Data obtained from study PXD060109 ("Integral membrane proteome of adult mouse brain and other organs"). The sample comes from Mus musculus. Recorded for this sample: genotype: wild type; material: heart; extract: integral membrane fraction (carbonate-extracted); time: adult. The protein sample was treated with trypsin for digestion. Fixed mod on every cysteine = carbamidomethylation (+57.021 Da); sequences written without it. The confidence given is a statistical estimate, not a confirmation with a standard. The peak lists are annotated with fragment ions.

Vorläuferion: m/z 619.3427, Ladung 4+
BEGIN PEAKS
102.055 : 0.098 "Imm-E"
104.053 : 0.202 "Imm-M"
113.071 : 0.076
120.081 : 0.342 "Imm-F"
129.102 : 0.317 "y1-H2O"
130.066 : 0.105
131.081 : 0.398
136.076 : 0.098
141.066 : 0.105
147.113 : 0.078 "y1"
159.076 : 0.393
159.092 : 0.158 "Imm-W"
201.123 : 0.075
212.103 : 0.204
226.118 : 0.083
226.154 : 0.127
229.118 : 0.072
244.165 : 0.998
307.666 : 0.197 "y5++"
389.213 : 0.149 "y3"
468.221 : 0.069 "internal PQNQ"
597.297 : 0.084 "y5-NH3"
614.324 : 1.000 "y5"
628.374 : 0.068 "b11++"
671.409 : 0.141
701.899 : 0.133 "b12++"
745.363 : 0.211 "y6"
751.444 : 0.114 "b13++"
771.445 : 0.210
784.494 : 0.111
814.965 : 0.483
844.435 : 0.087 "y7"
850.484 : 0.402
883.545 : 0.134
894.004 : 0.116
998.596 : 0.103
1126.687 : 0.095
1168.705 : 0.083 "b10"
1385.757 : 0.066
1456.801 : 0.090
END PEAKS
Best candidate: KLALKTIDWVSFVEVMPQNQK (0.99)
Mods: none
Elemental formula: C114H184N28O31S
Share of listed intensity explained: 42%
Cleavages seen: 9 of 20
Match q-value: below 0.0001
From protein: ATP synthase peripheral stalk subunit d, mitochondrial (Atp5pd, Q9DCX2)
Position in protein: 5-25
Species: Mus musculus
Observed mass: 2473.342 Da
Order not fixed by the main ion series: K1-V10, P17-Q18, N19-Q20